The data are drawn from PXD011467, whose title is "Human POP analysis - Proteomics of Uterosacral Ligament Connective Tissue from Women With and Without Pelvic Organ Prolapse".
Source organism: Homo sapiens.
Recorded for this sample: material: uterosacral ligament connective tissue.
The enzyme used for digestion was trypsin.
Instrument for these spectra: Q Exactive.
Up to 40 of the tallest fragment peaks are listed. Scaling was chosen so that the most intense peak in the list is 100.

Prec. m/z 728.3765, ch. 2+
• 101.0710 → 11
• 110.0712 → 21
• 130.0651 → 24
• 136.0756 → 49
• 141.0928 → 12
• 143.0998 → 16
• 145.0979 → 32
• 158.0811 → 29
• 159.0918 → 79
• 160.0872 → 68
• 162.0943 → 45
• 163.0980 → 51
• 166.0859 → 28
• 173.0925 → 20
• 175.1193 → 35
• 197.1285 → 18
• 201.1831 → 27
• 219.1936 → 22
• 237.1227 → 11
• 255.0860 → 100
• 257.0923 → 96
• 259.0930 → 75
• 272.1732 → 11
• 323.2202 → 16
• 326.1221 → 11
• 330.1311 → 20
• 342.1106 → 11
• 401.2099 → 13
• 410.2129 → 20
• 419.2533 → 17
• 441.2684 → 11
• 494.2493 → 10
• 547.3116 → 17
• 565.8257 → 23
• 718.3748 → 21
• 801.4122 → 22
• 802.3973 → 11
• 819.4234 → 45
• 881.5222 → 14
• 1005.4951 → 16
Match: [+304.2054]-NQGNTWLTAF [0.99]
Modifications: an iTRAQ 8-plex tag on the N-terminus
Formula: C59[13C]7H98N17[15N]O19
Monoisotopic mass: 1454.7461 Da
Intensity explained: 24%
Bonds covered: 7 of 9
Measured neutral mass: 1454.738 Da
Order not shown by the fragments: G3-N4, L7-T8
Interpreted peaks:
m/z 101.0710: Imm-Q
m/z 159.0918: Imm-W
m/z 166.0859: y1
m/z 237.1227: y2
m/z 419.2533: b1
m/z 547.3116: b2
m/z 718.3748: b4
m/z 801.4122: b5-H2O
m/z 802.3973: b5-NH3
m/z 819.4234: b5
m/z 1005.4951: b6